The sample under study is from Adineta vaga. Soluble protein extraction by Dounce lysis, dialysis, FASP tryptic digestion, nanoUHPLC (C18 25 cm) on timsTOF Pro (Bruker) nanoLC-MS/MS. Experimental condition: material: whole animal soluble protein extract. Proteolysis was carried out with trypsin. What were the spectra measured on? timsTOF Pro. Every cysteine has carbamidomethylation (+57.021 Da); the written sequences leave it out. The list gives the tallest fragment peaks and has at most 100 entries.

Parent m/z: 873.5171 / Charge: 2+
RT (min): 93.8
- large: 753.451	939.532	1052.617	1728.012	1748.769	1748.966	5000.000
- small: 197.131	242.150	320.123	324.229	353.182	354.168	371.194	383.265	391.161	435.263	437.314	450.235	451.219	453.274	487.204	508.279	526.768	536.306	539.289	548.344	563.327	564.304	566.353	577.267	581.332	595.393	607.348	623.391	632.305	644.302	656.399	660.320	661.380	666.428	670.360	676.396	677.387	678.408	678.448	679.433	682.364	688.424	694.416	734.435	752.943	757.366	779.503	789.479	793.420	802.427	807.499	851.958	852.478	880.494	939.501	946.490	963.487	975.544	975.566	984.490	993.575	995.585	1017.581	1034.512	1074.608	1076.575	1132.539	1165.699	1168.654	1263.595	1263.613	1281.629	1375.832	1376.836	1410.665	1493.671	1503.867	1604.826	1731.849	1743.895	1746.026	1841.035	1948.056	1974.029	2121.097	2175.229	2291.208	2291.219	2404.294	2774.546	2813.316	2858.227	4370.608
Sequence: QIEPILIWPPAELVK
Confidence: 80%
Other candidates: QIEPLLIWPPAELVK [20%]
Leucine and isoleucine cannot be told apart here.
Interpreted peaks, assuming the first: {"242.150": "b2", "324.229": "int(PIL)", "353.182": "b3-H2O", "354.168": "b3-NH3", "371.194": "b3", "437.314": "int(PILI)", "450.235": "b4-H2O", "451.219": "b4-NH3", "453.274": "int(IEPI)", "508.279": "int(PPAEL)", "564.304": "b5-NH3", "581.332": "b5", "607.348": "int(PPAELV)", "623.391": "int(PILIW)", "656.399": "y6", "677.387": "b6-NH3", "688.424": "y12++", "694.416": "b6", "752.943": "y13++", "753.451": "y7", "779.503": "a7", "807.499": "b7", "939.532": "y8", "975.566": "b8-H2O", "993.575": "b8", "1052.617": "y9", "1165.699": "y10", "1375.832": "y12", "1376.836": "y12 13C", "1746.026": "precursor"}